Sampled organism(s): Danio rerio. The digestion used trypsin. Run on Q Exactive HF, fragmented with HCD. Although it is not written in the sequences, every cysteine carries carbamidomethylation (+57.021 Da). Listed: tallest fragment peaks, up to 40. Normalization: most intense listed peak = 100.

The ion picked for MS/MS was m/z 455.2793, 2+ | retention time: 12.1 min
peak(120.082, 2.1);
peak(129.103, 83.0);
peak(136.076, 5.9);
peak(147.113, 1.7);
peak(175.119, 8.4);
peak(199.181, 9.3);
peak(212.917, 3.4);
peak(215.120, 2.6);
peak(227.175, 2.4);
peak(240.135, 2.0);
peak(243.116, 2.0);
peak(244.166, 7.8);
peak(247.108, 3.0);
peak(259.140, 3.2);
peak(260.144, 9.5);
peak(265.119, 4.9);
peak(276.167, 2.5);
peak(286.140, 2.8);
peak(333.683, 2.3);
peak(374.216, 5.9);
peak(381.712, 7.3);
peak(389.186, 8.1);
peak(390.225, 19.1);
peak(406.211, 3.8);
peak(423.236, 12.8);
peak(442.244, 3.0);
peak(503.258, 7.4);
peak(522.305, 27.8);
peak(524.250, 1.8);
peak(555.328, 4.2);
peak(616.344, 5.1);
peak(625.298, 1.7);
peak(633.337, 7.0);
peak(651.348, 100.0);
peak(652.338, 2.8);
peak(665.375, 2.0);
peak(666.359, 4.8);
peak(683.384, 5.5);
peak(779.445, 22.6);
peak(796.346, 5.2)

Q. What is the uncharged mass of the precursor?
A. 908.544 Da [(m/z − 1.00728) × 2].

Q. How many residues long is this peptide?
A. Peptide length = 8 residues.

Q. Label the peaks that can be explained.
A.
* 147.113 = y_1 +K
* 442.244 = y_4 +ASH
* 555.328 = y_5 +I
* 683.384 = y_6 +Q
* 227.175 = b_2 +LL
* 129.103 = y_1-H2O
* 665.375 = y_6-H2O
* 666.359 = y_6-NH3
* 333.683 = y_6-NH3(2+)
* 779.445 = y_7-NH3
* 390.225 = y_7-NH3(2+)
* 199.181 = a_2

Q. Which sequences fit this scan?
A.
1. LLQIASHK, secure, 99%
Likely co-fragmented peptide: MKEVFTR (2+), giving y_1 175.119, b_2 260.144, y_2 276.167, b_3 389.186, y_3 423.236, y_4 522.305, y_5 651.348